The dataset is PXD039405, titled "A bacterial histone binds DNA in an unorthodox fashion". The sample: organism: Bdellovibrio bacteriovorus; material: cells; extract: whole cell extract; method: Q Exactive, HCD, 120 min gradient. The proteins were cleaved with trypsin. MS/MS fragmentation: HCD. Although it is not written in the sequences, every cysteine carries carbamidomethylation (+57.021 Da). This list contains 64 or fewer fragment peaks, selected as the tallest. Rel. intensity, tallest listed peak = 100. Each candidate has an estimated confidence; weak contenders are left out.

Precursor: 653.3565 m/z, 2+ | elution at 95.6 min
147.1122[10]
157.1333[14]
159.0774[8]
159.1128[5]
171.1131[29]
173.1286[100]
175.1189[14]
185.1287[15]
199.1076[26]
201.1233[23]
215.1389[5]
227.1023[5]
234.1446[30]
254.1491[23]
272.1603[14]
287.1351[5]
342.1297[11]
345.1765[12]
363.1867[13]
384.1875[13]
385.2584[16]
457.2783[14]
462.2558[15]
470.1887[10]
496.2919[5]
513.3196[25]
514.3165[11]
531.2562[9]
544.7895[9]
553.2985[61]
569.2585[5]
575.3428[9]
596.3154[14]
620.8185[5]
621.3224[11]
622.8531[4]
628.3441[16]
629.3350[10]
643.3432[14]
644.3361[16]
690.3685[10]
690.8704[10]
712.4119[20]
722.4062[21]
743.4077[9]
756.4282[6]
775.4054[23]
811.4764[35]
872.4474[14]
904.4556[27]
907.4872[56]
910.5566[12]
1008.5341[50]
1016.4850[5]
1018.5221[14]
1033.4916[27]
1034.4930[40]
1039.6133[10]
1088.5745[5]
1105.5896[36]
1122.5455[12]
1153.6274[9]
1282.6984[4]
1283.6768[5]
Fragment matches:
- y_1+, 147.11
- y_2+, 234.14
- y_3+, 363.19
- y_4+, 462.26
- y_5+, 575.34
- y_6+, 722.41
- y_8+, 907.49
- y_9+, 1008.53
- y_10+, 1105.59
- y_10++, 553.30
- b_2+, 201.12
- y_3-H2O+, 345.18
- y_10-NH3++, 544.79
- a_2+, 173.13
- int(PT-CO), 171.11
- int(PT), 199.11
- int(TGQ), 287.14
- int(PTGQ), 384.19
- int(PTGQF), 531.26
- int(PTGQFL), 644.34
First choice: SIPTGQFLVESK
How sure: 99%
Monoisotopic mass: 1304.6976 Da | Bonds covered: 9 of 11 | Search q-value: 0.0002 | Protein match: Uncharacterized protein (B9G79_01550, A0A1Z3N4E2) | Organism: Bdellovibrio bacteriovorus | Residues whose order the peaks leave open: S1-I2, G5-Q6
Probable second peptide in the scan: ASIEEFDQPLR [z=2] - b_2+ 159.08, y_1+ 175.12, b_3+ 272.16, y_3+ 385.26, y_5+ 628.34, y_6+ 775.41, y_7+ 904.46, y_8+ 1033.49